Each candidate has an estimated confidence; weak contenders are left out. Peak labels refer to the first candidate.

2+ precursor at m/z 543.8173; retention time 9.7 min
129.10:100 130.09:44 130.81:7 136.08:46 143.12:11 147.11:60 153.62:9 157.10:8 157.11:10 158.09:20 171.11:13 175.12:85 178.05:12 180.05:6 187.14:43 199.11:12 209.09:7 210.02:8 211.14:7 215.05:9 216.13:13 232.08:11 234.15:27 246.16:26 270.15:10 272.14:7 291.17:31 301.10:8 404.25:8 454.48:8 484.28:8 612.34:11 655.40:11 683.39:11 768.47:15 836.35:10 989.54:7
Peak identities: 147.11 [y1], 234.15 [y2], 291.17 [y3], 404.25 [y4], 272.14 [b2], 484.28 [b4], 612.34 [b5], 683.39 [b6], 129.10 [y1-18], 130.09 [y1-17], 216.13 [y2-18]
Potential peptides:
1. RDVIQALGSK (confidence 0.99)
Chemical formula: C46H83N15O15 | Monoisotopic mass: 1085.6193 Da | Share of listed intensity explained: 43% | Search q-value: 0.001 | Residues whose order the peaks leave open: R1-D2, V3-I4

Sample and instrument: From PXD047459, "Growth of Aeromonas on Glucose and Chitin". Species in the dataset: Aeromonas bestiarum and Aeromonas rivuli. Conditions of this sample: strain: DSM 13956; material: culture supernatant (secretome); medium: M9 minimal medium with amorphous chitin 0.5 g/L. Protease: trypsin. Data were collected with HCD fragmentation on Q Exactive HF.